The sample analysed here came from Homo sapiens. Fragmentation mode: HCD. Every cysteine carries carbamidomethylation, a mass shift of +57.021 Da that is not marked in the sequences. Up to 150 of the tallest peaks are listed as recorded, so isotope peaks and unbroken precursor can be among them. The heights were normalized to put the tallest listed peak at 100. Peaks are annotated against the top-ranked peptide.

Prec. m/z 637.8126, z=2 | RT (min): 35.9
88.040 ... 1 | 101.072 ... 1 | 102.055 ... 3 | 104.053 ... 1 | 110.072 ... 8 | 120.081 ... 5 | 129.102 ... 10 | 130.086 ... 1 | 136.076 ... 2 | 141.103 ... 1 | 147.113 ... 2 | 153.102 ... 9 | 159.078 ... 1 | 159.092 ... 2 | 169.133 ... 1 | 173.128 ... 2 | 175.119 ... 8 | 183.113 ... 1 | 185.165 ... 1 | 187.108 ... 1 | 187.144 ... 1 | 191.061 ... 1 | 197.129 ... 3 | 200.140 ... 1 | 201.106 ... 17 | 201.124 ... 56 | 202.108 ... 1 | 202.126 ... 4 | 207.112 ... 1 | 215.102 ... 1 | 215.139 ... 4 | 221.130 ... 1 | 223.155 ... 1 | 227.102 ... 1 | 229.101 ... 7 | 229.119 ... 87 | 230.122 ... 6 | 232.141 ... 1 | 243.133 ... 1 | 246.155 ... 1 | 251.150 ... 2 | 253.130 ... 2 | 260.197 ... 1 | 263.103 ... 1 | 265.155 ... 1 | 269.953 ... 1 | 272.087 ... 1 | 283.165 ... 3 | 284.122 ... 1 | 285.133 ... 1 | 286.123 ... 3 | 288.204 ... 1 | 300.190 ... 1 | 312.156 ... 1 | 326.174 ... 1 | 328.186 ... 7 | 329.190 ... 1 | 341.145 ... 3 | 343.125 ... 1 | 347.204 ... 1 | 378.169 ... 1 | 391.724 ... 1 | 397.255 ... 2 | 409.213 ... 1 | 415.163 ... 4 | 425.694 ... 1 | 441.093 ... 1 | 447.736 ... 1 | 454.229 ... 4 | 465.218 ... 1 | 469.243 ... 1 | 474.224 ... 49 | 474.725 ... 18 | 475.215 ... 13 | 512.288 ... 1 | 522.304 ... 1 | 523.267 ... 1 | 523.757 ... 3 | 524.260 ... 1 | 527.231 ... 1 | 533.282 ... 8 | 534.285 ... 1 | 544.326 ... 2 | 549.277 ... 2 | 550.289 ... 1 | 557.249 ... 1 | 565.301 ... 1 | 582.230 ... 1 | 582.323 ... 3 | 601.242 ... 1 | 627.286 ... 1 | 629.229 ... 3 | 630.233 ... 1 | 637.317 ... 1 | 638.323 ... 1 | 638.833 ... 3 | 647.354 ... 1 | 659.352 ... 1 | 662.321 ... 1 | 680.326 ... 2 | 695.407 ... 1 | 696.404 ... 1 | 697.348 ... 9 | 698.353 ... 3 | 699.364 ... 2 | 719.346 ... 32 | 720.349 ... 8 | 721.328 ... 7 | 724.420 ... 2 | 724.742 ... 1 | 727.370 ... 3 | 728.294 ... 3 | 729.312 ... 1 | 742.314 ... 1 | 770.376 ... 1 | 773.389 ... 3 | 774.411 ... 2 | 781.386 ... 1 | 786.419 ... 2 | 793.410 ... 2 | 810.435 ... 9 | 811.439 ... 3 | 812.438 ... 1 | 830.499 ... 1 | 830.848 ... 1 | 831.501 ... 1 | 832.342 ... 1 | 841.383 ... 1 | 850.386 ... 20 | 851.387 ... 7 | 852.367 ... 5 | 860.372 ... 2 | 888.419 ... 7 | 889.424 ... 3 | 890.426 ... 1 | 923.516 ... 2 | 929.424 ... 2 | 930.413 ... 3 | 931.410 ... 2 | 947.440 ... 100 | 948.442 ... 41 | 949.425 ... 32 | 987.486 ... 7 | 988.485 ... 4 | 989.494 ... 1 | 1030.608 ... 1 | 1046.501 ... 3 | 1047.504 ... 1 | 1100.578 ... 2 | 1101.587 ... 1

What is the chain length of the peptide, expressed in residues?
11 amino acid residues.

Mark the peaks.
- 88.040: a1
- 102.055: imm. E
- 104.053: imm. M
- 159.092: imm. W
- 169.133: internal VP-CO
- 175.119: y1
- 197.129: internal VP
- 201.106: internal PM-CO
- 201.124: a2
- 202.108: internal PM-CO M+1
- 202.126: a2 M+1
- 229.101: internal PM
- 229.119: b2
- 230.122: b2 M+1
- 246.155: y2
- 286.123: internal PMG
- 300.190: a3
- 328.186: b3
- 329.190: b3 M+1
- 347.204: y3
- 415.163: internal PMGE
- 425.694: y7^2
- 465.218: y8-H2O^2
- 474.224: y8^2
- 474.725: y8^2 M+1
- 523.757: y9^2
- 524.260: y9^2 M+1
- 533.282: y4
- 534.285: y4 M+1
- 601.242: internal PMGEW
- 662.321: y5
- 719.346: y6
- 720.349: y6 M+1
- 850.386: y7
- 851.387: y7 M+1
- 929.424: y8-H2O
- 930.413: y8-NH3
- 931.410: y8-NH3 M+1
- 947.440: y8
- 948.442: y8 M+1
- 1046.501: y9
- 1047.504: y9 M+1

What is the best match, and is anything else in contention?
DLVPMGEWTAR, 0.99

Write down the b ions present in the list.
b2 and b3.

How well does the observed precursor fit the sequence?
The computed m/z is 637.8135; the error is therefore -1.5 ppm.